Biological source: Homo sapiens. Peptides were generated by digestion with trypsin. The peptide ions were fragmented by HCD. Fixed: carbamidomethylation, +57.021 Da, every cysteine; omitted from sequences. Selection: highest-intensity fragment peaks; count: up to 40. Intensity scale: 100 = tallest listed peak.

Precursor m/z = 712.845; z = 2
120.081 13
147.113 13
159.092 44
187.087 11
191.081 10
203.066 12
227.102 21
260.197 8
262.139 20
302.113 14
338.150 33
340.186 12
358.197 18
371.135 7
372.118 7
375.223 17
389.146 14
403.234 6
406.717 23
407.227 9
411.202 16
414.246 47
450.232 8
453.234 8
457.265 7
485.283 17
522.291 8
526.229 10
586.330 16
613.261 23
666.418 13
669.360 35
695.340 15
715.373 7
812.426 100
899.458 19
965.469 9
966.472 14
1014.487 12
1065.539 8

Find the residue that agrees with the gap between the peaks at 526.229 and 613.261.
Gap of 87.032 observed, consistent with residue mass 87.032 for serine (S).

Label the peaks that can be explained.
* 159.092 = W immonium
* 203.066 = int(DS)
* 227.102 = int(PE)
* 302.113 = int(WD)
* 371.135 = int(WDS-H2O)
* 389.146 = int(WDS)
* 406.717 = y8++
* 411.202 = b3
* 414.246 = y4
* 450.232 = y9++
* 485.283 = y5
* 526.229 = b4
* 586.330 = y6
* 613.261 = b5
* 715.373 = y7
* 812.426 = y8
* 899.458 = y9
* 1014.487 = y10

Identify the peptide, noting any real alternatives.
[Gln->pyro-Glu]-QLWDSPETAPAAR
Chance of being right: 0.99
Competing matches: none in contention

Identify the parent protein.
FH1/FH2 domain-containing protein 1 (FHOD1, Q9Y613), residues 482 to 494.

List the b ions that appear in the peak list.
b3, b4 and b5.